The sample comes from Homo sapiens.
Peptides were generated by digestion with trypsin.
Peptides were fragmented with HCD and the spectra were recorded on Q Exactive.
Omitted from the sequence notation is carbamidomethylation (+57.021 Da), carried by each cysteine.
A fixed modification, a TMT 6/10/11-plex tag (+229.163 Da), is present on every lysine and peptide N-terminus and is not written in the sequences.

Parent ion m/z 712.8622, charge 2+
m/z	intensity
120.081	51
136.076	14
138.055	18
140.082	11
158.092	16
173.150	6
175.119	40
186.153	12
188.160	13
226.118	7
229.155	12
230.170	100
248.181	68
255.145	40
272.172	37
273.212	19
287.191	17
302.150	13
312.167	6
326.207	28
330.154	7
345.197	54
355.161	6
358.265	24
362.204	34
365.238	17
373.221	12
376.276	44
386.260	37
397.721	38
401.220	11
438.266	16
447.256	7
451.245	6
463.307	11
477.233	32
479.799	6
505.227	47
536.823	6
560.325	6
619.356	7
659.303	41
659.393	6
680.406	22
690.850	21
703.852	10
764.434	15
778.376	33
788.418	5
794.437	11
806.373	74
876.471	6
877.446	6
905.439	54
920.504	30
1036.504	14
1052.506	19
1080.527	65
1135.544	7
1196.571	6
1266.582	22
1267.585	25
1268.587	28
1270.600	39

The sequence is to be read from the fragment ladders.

In neutral form, the 2+ precursor at m/z 712.8622 has a mass of 1423.710 Da.

y series read C-terminus first; origin at water plus a proton (19.018):
y1 175.119: +156.101 = R
y2 272.172: +97.053 = P
y3 373.221: +101.049 = T
y5 619.356: +246.135 = a gap (could be F + V, in either order)
y ion 920.504: +301.148 = a gap of unknown composition
y ion 1080.527: +160.023 = C(+57.02)
Going from the last y ion to the whole peptide (MH+): 344.19 = D with the terminal +229.16

Start at 1.007 (a proton) and follow the b series from the N-terminus:
b1 345.197: +344.190 = D with the terminal +229.16
b2 505.227: +160.030 = C(+57.02)
b4 659.303: +154.076 = a gap (could be G + P, in either order)
b5 806.373: +147.070 = F
b6 905.439: +99.066 = V
b7 1052.506: +147.067 = F
The whole peptide (MH+ - H2O) lies 354.20 above the last b ion, matching a gap of unknown composition

The steps fix DC[gap 154.076]FVFTPR, where a mass stands for residues that they leave open.

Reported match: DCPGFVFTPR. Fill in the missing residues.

The gap of 154.076 is PG, calculated 154.074.
Total: 1423.712 Da calculated, 1423.710 Da from the precursor.

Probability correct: 99%
Peak identities: 120.081 imm. F; 158.092 y1-NH3; 175.119 y1; 230.170 tag ion; 255.145 y2-NH3; 272.172 y2; 302.150 internal PGF; 345.197 b1; 373.221 y3; 401.220 internal PGFV; 477.233 a2; 505.227 b2; 619.356 y5; 659.303 b4; 703.852 precursor-H2O 2+; 778.376 a5; 806.373 b5; 877.446 a6; 905.439 b6; 920.504 y8; 1052.506 b7; 1080.527 y9; 1135.544 b8-H2O